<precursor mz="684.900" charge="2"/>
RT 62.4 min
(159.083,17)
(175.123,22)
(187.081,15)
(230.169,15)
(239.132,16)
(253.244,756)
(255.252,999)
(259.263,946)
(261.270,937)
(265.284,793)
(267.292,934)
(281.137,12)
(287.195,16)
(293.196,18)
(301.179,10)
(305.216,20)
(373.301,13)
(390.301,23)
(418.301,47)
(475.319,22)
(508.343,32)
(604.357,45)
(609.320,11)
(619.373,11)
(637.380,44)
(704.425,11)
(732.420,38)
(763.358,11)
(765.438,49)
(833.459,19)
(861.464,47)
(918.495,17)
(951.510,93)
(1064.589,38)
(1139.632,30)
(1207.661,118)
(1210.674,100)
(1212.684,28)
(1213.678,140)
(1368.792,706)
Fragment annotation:
305.216 → intact tag
390.301 → a1
418.301 → b1
475.319 → b2
508.343 → y2
604.357 → b3
619.373 → y3-H2O
637.380 → y3
704.425 → a4
732.420 → b4
765.438 → y4
861.464 → b5
918.495 → b6
951.510 → y6
1368.792 → prec
Putative IDs:
1. [+304.2071]-LGEQEGK[+304.2071]: strong
Elemental formula: C47[13C]14H103N11[15N]4O19
Calculated mass: 1367.7906 Da
Backbone bonds with an ion: 6 of 6
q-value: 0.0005
Protein's organism: Cricetulus griseus
Stretches of unproven order: none

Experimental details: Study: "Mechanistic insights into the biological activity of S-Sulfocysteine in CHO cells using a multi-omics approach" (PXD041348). Organism(s): Cricetulus griseus. Recorded for this sample: run type: fraction series; strain: CHO-K1 GS; material: cells; extract: tryptic peptides, high pH reversed-phase fraction; fraction: fraction 2. enzyme=trypsin. Acquisition instrument: timsTOF Pro.